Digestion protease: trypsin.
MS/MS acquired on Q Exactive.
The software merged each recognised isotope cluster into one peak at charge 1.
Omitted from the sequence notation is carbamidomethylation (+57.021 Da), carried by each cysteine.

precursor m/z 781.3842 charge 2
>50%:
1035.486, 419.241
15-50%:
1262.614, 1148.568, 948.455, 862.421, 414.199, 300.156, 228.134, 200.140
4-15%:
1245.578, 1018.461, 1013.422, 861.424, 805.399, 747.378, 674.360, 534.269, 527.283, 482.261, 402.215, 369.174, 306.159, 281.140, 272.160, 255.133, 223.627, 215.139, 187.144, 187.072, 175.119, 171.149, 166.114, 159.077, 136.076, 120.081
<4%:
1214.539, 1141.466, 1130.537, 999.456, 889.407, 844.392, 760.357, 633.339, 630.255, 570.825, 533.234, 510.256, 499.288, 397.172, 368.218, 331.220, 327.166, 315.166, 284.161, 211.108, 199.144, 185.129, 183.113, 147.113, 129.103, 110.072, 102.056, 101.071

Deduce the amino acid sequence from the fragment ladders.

A neutral mass of 1560.754 Da follows from the precursor at m/z 781.3842 with charge 2+.

y series, reading in from the C-terminus, initial value water plus a proton (19.018):
y1 175.119: +156.101 = R
y3 419.241: +244.122 = maybe F + P, or L/I + M; order not shown
y4 534.269: +115.028 = D
y5 633.339: +99.070 = V
y6 747.378: +114.039 = N
y7 861.424: +114.046 = N
y8 948.455: +87.031 = S
y9 1035.486: +87.031 = S
y10 1148.568: +113.082 = L/I
y11 1262.614: +114.046 = N
Between the last y ion and the whole peptide (MH+): 299.15 = maybe L/I + W; order not shown

We read the b series from the N-terminus, starting from a proton (1.007):
b? 187.072: +186.065 = maybe W, or A + D, or E + G; order not shown
b? 300.156: +113.084 = L/I
b? 414.199: +114.043 = N
b? 527.283: +113.084 = L/I

Together the steps give (186.065 Da)LNLSSNNVD(244.122 Da)R, with each open stretch written as its mass. L is written for L/I.

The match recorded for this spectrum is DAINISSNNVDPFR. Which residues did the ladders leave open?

186.065 Da is DA, whose residues add up to 186.064.
244.122 Da is PF, whose residues add up to 244.121.
Its calculated mass is 1560.753 Da, and the precursor gives 1560.754.

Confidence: very strong
Peaks accounted for: 175.119 y1; 419.241 y3; 534.269 y4; 633.339 y5; 747.378 y6; 861.424 y7; 948.455 y8; 1035.486 y9; 1148.568 y10; 1262.614 y11; 187.072 b2; 300.156 b3; 414.199 b4; 527.283 b5; 402.215 y3-17; 844.392 y7-17; 1018.461 y9-17; 1245.578 y11-17; 397.172 b4-17; 510.256 b5-17; 159.077 a2; 272.160 a3; 499.288 a5; 185.129 int AI; 200.140 int IN-28; 228.134 int IN; 315.166 int NIS; 120.081 imm(F)